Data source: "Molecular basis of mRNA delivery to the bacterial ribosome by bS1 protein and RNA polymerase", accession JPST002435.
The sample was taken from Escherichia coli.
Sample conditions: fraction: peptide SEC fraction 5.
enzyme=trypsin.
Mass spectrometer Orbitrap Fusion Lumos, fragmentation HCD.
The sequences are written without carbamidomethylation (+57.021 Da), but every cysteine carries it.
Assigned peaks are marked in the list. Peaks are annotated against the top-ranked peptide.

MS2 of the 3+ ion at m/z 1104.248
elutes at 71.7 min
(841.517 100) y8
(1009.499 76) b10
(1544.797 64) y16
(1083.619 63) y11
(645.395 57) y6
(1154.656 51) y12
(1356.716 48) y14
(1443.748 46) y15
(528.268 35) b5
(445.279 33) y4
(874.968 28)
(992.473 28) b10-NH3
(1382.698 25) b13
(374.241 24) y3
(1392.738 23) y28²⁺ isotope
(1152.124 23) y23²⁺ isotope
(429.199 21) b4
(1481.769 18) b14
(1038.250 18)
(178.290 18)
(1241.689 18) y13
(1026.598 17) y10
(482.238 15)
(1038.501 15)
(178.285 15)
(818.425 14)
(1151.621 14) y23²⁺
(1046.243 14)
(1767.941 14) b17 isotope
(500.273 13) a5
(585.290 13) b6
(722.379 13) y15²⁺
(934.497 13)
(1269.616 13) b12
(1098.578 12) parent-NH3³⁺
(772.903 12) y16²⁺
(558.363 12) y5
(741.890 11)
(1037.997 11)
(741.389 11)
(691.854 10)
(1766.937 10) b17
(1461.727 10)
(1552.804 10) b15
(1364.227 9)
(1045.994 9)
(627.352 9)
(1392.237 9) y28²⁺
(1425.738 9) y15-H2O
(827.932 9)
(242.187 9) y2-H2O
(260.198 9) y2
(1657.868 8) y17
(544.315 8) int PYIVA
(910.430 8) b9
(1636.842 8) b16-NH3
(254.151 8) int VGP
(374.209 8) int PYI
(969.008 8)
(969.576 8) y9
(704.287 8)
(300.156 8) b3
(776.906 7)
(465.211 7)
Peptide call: GIEEVGPNNVPYIVATITSN[Deamidated]SAGGQPVSLANLK [very high]
Mods: deamidation on N20 | Elemental formula: C145H236N38O50 | Matched intensity: 79% | Cleavages seen: 25 of 32 | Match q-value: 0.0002 | Protein: Tryptophanase (tnaA, Q8XB34) | Observed mass: 3309.722 Da | Stretches of unproven order: G1-E3, P7-N9, P11-Y12, P26-V27, L32-K33